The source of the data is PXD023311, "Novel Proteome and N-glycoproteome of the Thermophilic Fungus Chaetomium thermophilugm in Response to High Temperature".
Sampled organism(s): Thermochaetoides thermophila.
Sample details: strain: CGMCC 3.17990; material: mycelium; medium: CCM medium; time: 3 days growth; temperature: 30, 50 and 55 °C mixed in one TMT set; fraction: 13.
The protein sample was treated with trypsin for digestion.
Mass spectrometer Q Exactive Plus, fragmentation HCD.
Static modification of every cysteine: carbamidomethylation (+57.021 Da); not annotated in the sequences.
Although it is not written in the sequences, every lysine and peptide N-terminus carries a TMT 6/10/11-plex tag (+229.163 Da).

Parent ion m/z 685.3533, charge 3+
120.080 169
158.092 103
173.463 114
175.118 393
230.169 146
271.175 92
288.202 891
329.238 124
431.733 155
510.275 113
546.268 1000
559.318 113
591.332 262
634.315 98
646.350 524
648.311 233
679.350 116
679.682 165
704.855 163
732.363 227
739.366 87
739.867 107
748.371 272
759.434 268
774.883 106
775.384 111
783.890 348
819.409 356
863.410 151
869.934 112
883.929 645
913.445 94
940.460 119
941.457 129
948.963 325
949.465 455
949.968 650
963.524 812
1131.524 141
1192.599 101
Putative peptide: VFDRDNN(deam)GFISAAELR, 95%
Calculated mass: 2053.0432 Da; Intensity explained: 79%; Bond coverage: 11 of 15; Precursor neutral mass: 2053.038 Da
Fragment matches: 120.080 -> imm(F), 158.092 -> y1-NH3, 175.118 -> y1, 230.169 -> tag ion, 271.175 -> y2-NH3, 288.202 -> y2, 329.238 -> b1, 431.733 -> b5^2+, 546.268 -> b7^2+, 559.318 -> y5, 591.332 -> b3, 646.350 -> y6, 648.311 -> b9^2+, 679.350 -> parent-H2O^3+, 679.682 -> parent-NH3^3+, 704.855 -> b10^2+, 732.363 -> y13^2+, 739.366 -> b11-H2O^2+, 739.867 -> b11-H2O^2+ isotope, 748.371 -> b11^2+, 759.434 -> y7, 774.883 -> b12-H2O^2+, 775.384 -> b12-H2O^2+ isotope, 783.890 -> b12^2+, 819.409 -> b13^2+, 863.410 -> y15^2+, 883.929 -> b14^2+, 963.524 -> y9, 1131.524 -> b8-NH3, 1192.599 -> y11